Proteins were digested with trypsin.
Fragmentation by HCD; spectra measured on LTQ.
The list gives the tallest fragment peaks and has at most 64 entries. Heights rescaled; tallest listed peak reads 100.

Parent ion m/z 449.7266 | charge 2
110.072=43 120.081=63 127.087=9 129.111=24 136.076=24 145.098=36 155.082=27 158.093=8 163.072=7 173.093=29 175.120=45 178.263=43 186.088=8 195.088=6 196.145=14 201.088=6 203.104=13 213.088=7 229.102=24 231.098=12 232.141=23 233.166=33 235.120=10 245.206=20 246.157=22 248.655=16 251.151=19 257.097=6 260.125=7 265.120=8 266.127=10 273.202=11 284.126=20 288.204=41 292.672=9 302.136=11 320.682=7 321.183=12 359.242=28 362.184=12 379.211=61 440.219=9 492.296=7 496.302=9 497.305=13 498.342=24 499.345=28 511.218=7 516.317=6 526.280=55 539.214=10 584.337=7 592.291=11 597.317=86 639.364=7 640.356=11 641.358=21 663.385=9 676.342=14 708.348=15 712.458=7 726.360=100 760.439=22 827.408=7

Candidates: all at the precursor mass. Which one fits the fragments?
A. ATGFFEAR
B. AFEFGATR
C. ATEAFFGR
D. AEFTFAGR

Answer: C (ATEAFFGR). A count of matched b and y ions gives 5 for A, 2 for B, 9 for C and 4 for D.

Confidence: very strong, 99%
Interpreted peaks:
175.120	y(1)
232.141	y(2)
379.211	y(3)
526.280	y(4)
597.317	y(5)
726.360	y(6)
827.408	y(7)
173.093	b(2)
302.136	b(3)
158.093	y(1)-NH3
362.184	y(3)-NH3
708.348	y(6)-H2O
155.082	b(2)-H2O
284.126	b(3)-H2O
145.098	a(2)
201.088	internal EA
203.104	internal TE-CO
213.088	internal TE-H2O
231.098	internal TE
120.081	Imm-F